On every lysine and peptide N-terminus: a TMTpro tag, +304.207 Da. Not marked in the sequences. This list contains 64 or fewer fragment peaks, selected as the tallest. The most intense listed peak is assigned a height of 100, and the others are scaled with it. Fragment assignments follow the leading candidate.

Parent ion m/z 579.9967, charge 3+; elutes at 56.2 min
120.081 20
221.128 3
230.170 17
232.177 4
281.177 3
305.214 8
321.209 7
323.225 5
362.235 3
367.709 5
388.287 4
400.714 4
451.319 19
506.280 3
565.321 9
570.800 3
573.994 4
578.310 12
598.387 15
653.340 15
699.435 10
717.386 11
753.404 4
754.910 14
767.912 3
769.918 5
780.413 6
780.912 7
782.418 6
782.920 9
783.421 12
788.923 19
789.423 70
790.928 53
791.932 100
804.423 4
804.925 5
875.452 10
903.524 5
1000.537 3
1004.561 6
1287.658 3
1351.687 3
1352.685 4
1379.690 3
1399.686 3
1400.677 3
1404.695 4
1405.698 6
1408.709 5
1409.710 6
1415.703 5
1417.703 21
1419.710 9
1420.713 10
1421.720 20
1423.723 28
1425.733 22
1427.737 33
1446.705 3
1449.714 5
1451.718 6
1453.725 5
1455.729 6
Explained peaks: 120.081 [imm(F)], 305.214 [whole tag], 362.235 [b(1)], 367.709 [b(4)^2], 451.319 [y(1)], 570.800 [b(8)^2], 573.994 [precursor-H2O^3], 578.310 [b(3)], 598.387 [y(2)], 699.435 [y(3)], 717.386 [b(4)-NH3], 875.452 [b(6)-NH3], 903.524 [y(5)], 1287.658 [b(9)]
Peptide matches:
- GTDRTGFTFK, probability 99%
Mods: only the fixed ones
Chemical formula: C66[13C]14H126N16[15N]4O22
Monoisotopic mass: 1736.9707 Da
Precursor mass error: -1.4 ppm
Explained intensity: 17%
Backbone bonds with an ion: 7 of 9
Precursor neutral mass: 1736.968 Da

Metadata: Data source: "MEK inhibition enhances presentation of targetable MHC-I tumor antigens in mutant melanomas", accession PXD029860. Sample: Homo sapiens. Recorded for this sample: strain: SK-MEL-28; material: melanoma cells. The protease used was trypsin. MS2 spectra: HCD, acquired on Orbitrap Exploris 480.